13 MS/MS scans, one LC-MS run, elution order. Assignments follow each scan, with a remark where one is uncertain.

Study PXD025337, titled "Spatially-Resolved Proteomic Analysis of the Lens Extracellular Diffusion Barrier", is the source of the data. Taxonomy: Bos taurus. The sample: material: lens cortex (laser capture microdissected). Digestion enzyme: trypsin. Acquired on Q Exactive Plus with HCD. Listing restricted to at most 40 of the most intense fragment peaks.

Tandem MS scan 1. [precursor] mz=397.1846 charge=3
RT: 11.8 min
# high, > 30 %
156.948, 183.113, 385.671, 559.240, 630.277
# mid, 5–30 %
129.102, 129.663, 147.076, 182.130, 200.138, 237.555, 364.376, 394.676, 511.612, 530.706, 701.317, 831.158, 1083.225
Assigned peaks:
m/z 559.24: y4
m/z 630.28: y5
m/z 701.32: y6
m/z 394.68: y7++
m/z 385.67: y7-H2O++
m/z 200.14: a2
Peptide call: QVSSSAAC[+57.0215]HSR (confidence 90%)
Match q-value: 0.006
From protein: Protein arginine N-methyltransferase 7 (PRMT7, A6QQV6)
Stretches of unproven order: Q1-S4, C8-R11

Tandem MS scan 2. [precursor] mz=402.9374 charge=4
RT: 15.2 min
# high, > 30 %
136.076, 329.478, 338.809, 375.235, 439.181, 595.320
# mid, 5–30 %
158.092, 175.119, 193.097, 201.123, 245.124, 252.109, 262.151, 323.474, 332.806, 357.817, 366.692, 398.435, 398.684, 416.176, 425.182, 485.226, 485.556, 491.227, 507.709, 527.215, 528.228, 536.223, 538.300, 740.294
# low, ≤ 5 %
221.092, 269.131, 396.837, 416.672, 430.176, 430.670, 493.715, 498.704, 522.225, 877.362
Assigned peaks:
m/z 175.12: y1
m/z 262.15: y2
m/z 375.24: y3
m/z 538.30: y4
m/z 536.22: b9++
m/z 158.09: y1-NH3
m/z 245.12: y2-NH3
m/z 527.22: b9-H2O++
m/z 398.44: prec-H2O++++
m/z 398.68: prec-NH3++++
m/z 136.08: imm Y
Peptide call: MSC[+57.0215]RQFSSSYLSR (confidence 90%)
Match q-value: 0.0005
From protein: Keratin, type I cytoskeletal 9 (KRT9, P35527)
Stretches of unproven order: M1-S9

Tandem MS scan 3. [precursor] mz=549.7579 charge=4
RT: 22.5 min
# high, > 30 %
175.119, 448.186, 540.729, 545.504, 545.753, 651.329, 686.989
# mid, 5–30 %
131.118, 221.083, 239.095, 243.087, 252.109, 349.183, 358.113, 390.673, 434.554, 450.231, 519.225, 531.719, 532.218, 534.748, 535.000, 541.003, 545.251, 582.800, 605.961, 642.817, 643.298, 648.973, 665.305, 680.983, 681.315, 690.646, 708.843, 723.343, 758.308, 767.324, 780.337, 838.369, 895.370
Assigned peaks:
m/z 175.12: y1
m/z 582.80: y9++
m/z 651.33: y10++
m/z 434.55: y10+++
m/z 708.84: y11++
m/z 605.96: y14+++
m/z 648.97: y15+++
m/z 686.99: y16+++
m/z 252.11: b2
m/z 665.31: b5
m/z 780.34: b6
m/z 390.67: b6++
m/z 895.37: b7
m/z 448.19: b7++
m/z 642.82: y10-NH3++
m/z 545.25: prec-H2O++++
m/z 545.50: prec-NH3++++
m/z 545.75: prec-NH3++++ iso1
Peptide call: HNERQDDHGYISREFHR (confidence 99%)
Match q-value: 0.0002
From protein: Alpha-crystallin A chain (CRYAA, P02470)
Stretches of unproven order: R4-Q5, G9-H16

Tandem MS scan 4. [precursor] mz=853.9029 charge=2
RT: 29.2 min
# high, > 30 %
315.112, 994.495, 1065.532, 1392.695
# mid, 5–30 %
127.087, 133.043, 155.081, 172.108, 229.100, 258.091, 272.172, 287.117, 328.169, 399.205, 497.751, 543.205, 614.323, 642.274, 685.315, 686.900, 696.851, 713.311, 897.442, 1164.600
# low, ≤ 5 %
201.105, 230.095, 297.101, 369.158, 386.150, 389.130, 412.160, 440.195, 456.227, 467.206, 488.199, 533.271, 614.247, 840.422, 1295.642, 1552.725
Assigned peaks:
m/z 272.17: y2
m/z 614.32: y6
m/z 840.42: y8
m/z 897.44: y9
m/z 994.50: y10
m/z 497.75: y10++
m/z 1065.53: y11
m/z 533.27: y11++
m/z 1164.60: y12
m/z 1295.64: y13
m/z 1392.70: y14
m/z 696.85: y14++
m/z 1552.73: y15
m/z 155.08: b2
m/z 315.11: b3
m/z 543.21: b5
m/z 642.27: b6
m/z 713.31: b7
m/z 297.10: b3-H2O
m/z 127.09: a2
m/z 287.12: a3
m/z 685.32: a7
m/z 201.11: internal PM-CO
m/z 229.10: internal PM
m/z 230.10: internal PC[+57.0215]-CO
m/z 258.09: internal PC[+57.0215]
m/z 328.17: internal PMV
m/z 389.13: internal C[+57.0215]PM
m/z 399.21: internal PMVA
m/z 488.20: internal C[+57.0215]PMV
m/z 133.04: imm C(cam)
Peptide call: GPC[+57.0215]PMVAPGPEGPSTPR (confidence 99%)
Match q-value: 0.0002
From protein: Filensin (BFSP1, Q06002)
Stretches of unproven order: G1-P2, P10-E11, G12-T15, P16-R17

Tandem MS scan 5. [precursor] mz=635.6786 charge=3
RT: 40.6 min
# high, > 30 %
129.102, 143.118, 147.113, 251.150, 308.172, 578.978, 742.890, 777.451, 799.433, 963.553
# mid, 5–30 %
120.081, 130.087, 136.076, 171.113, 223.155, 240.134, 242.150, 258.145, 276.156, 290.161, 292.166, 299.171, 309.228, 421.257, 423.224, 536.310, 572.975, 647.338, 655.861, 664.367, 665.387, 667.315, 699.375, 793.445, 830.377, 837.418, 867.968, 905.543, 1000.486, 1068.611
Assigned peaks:
m/z 147.11: y1
m/z 276.16: y2
m/z 423.22: y3
m/z 536.31: y4
m/z 664.37: y5
m/z 777.45: y6
m/z 905.54: y7
m/z 1068.61: y8
m/z 655.86: y11++
m/z 699.38: y12++
m/z 742.89: y13++
m/z 799.43: y14++
m/z 867.97: y15++
m/z 578.98: y15+++
m/z 171.11: b2
m/z 308.17: b3
m/z 421.26: b4
m/z 837.42: b9
m/z 1000.49: b10
m/z 129.10: y1-H2O
m/z 130.09: y1-NH3
m/z 258.15: y2-H2O
m/z 647.34: y5-NH3
m/z 290.16: b3-H2O
m/z 143.12: a2
m/z 223.16: internal HL-CO
m/z 242.15: internal LQ
m/z 251.15: internal HL
m/z 292.17: internal YK
m/z 120.08: imm F
m/z 136.08: imm Y
Peptide call: AVHLSSGGQYKLQIFEK (confidence 99%)
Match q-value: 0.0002
From protein: Gamma-crystallin S (CRYGS, P06504)
Stretches of unproven order: A1-V2, G7-Q9

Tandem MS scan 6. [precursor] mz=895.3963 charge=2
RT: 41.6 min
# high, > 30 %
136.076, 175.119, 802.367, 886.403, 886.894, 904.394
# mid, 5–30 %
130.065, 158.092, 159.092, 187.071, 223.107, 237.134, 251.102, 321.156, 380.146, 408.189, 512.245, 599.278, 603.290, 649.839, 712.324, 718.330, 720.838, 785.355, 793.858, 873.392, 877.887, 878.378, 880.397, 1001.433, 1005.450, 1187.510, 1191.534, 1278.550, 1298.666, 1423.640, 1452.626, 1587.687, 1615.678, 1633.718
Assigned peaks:
m/z 175.12: y1
m/z 512.25: y4
m/z 599.28: y5
m/z 785.36: y6
m/z 886.40: y7
m/z 1001.43: y8
m/z 1187.51: y9
m/z 720.84: y11++
m/z 802.37: y12++
m/z 187.07: b2
m/z 603.29: b5
m/z 904.39: b7
m/z 1005.45: b8
m/z 1191.53: b9
m/z 1278.55: b10
m/z 1452.63: b12
m/z 1615.68: b13
m/z 158.09: y1-NH3
m/z 321.16: y2-NH3
m/z 408.19: y3-NH3
m/z 1423.64: y11-NH3
m/z 712.32: y11-NH3++
m/z 793.86: y12-NH3++
m/z 1587.69: a13
m/z 886.89: prec-NH3++
m/z 223.11: internal SY-CO
m/z 251.10: internal SY
m/z 136.08: imm Y
m/z 159.09: imm W
Peptide call: GEYPRWDTWSSSYR (confidence 90%)
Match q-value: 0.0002
From protein: Beta-crystallin B1 (CRYBB1, P07318)
Stretches of unproven order: G1-E2, P4-R5

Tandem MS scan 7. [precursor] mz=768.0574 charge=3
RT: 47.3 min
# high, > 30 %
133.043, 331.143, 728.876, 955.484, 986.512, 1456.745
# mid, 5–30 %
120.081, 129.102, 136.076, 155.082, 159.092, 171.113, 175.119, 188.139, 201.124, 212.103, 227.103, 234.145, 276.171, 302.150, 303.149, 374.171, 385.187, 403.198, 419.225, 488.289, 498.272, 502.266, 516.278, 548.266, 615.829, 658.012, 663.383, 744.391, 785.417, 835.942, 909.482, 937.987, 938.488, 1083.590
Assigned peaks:
m/z 234.15: y2
m/z 419.23: y5
m/z 548.27: y6
m/z 744.39: y8
m/z 955.48: y10
m/z 1083.59: y11
m/z 615.83: y12++
m/z 1456.75: y14
m/z 728.88: y14++
m/z 785.42: y15++
m/z 835.94: y16++
m/z 909.48: y17++
m/z 937.99: y18++
m/z 986.51: y19++
m/z 658.01: y19+++
m/z 171.11: b2
m/z 331.14: b3
m/z 129.10: y1-H2O
m/z 303.15: a3
m/z 155.08: internal PG
m/z 212.10: internal PN
m/z 227.10: internal PE
m/z 276.17: internal FK
m/z 302.15: internal PGF
m/z 374.17: internal PEF
m/z 403.20: internal PGFT
m/z 502.27: internal PEFK
m/z 516.28: internal PGFTL
m/z 120.08: imm F
m/z 133.04: imm C(cam)
m/z 938.49: y18++ iso1
Peptide call: LGC[+57.0215]PGFTLPEFKPNPVEGGASK (confidence 99%)
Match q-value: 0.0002
From protein: Glutamate--cysteine ligase (GCLC, A0A3Q1MN33)
Stretches of unproven order: L1-G2, P9-E10, P13-N14, P15-V16, G18-A20, S21-K22

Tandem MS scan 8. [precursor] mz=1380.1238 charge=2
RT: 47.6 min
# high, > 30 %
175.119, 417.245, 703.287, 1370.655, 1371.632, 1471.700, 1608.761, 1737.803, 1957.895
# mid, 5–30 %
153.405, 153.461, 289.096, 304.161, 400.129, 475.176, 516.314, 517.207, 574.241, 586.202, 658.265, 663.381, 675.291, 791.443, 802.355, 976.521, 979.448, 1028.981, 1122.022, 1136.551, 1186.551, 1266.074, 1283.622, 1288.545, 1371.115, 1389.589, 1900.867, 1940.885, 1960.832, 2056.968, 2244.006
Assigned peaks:
m/z 175.12: y1
m/z 304.16: y2
m/z 417.25: y3
m/z 516.31: y4
m/z 663.38: y5
m/z 791.44: y6
m/z 976.52: y8
m/z 1136.55: y9
m/z 1283.62: y10
m/z 1370.66: y11
m/z 1471.70: y12
m/z 1608.76: y13
m/z 1737.80: y14
m/z 1900.87: y15
m/z 1957.90: y16
m/z 979.45: y16++
m/z 2056.97: y17
m/z 1028.98: y17++
m/z 1122.02: y18++
m/z 1266.07: y21++
m/z 517.21: b5
m/z 703.29: b6
m/z 802.36: b7
m/z 1288.55: b11
m/z 1389.59: b12
m/z 675.29: a6
m/z 1371.12: prec-H2O++
m/z 289.10: internal C[+57.0215]GA
m/z 475.18: internal C[+57.0215]GAW
Peptide call: VEC[+57.0215]GAWVGYEHTSFC[+57.0215]GQQFVLER (confidence 99%)
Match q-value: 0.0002
From protein: Beta-crystallin A3 (CRYBA1, P11843)
Stretches of unproven order: V1-E2, C3-A5, G16-Q17

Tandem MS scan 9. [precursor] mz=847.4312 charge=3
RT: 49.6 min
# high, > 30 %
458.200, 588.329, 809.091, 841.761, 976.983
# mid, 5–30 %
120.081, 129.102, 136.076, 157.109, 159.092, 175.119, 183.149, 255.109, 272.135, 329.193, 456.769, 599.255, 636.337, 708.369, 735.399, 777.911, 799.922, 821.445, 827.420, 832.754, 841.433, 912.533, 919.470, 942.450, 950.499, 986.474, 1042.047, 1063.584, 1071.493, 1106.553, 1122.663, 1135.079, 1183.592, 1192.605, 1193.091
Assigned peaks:
m/z 175.12: y1
m/z 329.19: y3
m/z 588.33: y5
m/z 986.47: y9
m/z 735.40: y13++
m/z 799.92: y14++
m/z 1042.05: y18++
m/z 1135.08: y20++
m/z 809.09: y21+++
m/z 272.14: b2
m/z 458.20: b4
m/z 942.45: b8
m/z 1071.49: b9
m/z 777.91: b13++
m/z 919.47: b16++
m/z 976.98: b17++
m/z 1106.55: b19++
m/z 1183.59: b21++
m/z 157.11: y1-H2O
m/z 255.11: b2-NH3
m/z 841.43: prec-H2O+++
m/z 841.76: prec-NH3+++
Peptide call: DRADEILEETLLRGPEDMKPGR (confidence 90%)
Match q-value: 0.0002
From protein: Filensin (BFSP1, Q06002)
Stretches of unproven order: A3-D4, E5-E8, T10-R13, G14-E16, M18-K19, P20-G21

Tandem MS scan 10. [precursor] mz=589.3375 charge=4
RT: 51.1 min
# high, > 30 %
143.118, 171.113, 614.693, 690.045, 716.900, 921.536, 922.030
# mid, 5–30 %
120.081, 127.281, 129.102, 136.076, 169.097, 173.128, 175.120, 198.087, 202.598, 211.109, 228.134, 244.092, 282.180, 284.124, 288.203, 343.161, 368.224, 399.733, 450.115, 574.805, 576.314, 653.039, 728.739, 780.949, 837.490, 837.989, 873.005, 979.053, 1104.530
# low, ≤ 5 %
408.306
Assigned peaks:
m/z 175.12: y1
m/z 576.31: y10++
m/z 716.90: y13++
m/z 780.95: y14++
m/z 837.49: y15++
m/z 873.01: y16++
m/z 921.54: y17++
m/z 614.69: y17+++
m/z 979.05: y18++
m/z 653.04: y18+++
m/z 728.74: y20+++
m/z 171.11: b2
m/z 143.12: a2
m/z 169.10: internal PA
m/z 228.13: internal VQ
m/z 244.09: internal QD
m/z 282.18: internal PAL
m/z 284.12: internal DPA
m/z 343.16: internal VQD
m/z 136.08: imm Y
m/z 837.99: y15++ iso1
m/z 922.03: y17++ iso1
Peptide call: AVVQDPALKPLALVYGEATSRR (confidence 90%)
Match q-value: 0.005
From protein: Carbonic anhydrase 2 (CA2, P00921)
Stretches of unproven order: A1-V2, V3-Q4, P10-A12, L13-R21

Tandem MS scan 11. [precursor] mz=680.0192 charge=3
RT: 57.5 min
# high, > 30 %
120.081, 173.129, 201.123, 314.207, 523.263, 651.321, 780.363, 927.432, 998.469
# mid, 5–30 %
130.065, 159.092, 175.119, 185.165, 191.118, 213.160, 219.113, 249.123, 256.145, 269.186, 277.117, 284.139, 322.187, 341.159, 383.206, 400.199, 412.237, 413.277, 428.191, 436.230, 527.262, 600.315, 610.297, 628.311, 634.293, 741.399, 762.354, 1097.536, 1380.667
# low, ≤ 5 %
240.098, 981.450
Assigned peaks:
m/z 175.12: y1
m/z 322.19: y2
m/z 436.23: y3
m/z 523.26: y4
m/z 651.32: y5
m/z 780.36: y6
m/z 927.43: y7
m/z 998.47: y8
m/z 1097.54: y9
m/z 1380.67: y11
m/z 201.12: b2
m/z 314.21: b3
m/z 413.28: b4
m/z 634.29: y5-NH3
m/z 762.35: y6-H2O
m/z 981.45: y8-NH3
m/z 173.13: a2
m/z 185.17: internal IV-CO
m/z 191.12: internal AF-CO
m/z 213.16: internal IV
m/z 219.11: internal AF
m/z 249.12: internal FE-CO
m/z 256.15: internal PW-CO
m/z 277.12: internal FE
m/z 284.14: internal PW
m/z 341.16: internal GPW
m/z 383.21: internal PWV
m/z 428.19: internal SGPW
m/z 120.08: imm F
m/z 159.09: imm W
Peptide call: SIIVTSGPWVAFEQSNFR (confidence 99%)
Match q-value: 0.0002
From protein: Beta-crystallin B1 (CRYBB1, P07318)
Stretches of unproven order: S1-I2, T5-G7, P8-W9

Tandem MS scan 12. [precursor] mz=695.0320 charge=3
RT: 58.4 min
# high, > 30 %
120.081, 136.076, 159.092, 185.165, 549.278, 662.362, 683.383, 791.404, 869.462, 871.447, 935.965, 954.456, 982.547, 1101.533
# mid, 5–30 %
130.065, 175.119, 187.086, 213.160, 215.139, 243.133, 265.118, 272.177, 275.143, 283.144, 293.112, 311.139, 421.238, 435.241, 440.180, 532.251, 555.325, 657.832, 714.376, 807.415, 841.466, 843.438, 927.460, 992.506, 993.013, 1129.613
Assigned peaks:
m/z 175.12: y1
m/z 657.83: y10++
m/z 714.38: y11++
m/z 807.42: y12++
m/z 871.45: y14++
m/z 935.97: y15++
m/z 992.51: y16++
m/z 213.16: b2
m/z 927.46: y15-NH3++
m/z 185.17: a2
m/z 215.14: internal LE-CO
m/z 243.13: internal LE
m/z 265.12: internal YE-CO
m/z 283.14: internal FY-CO
m/z 293.11: internal YE
m/z 311.14: internal FY
m/z 440.18: internal FYE
m/z 120.08: imm F
m/z 136.08: imm Y
m/z 159.09: imm W
m/z 993.01: y16++ iso1
Peptide call: VLEGAWIFYELPNYRGR (confidence 90%)
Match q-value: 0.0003
From protein: Gamma-crystallin S (CRYGS, P06504)
Stretches of unproven order: G4-A5, F8-G16

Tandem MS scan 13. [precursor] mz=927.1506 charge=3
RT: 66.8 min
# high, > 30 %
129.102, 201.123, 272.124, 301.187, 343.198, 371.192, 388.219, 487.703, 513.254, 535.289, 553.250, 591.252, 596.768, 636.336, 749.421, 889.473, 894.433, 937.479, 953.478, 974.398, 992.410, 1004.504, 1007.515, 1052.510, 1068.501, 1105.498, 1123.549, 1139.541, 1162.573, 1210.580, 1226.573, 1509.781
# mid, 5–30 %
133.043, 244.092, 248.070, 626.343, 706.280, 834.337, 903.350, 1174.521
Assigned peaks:
m/z 513.25: y5
m/z 626.34: y6
m/z 1509.78: y14
m/z 272.12: b3
m/z 371.19: b4
m/z 129.10: a2
m/z 343.20: a4
Peptide call: GVDVIIEM[+15.9949]LANVNLSNDLNLLSHGGR (confidence 60%)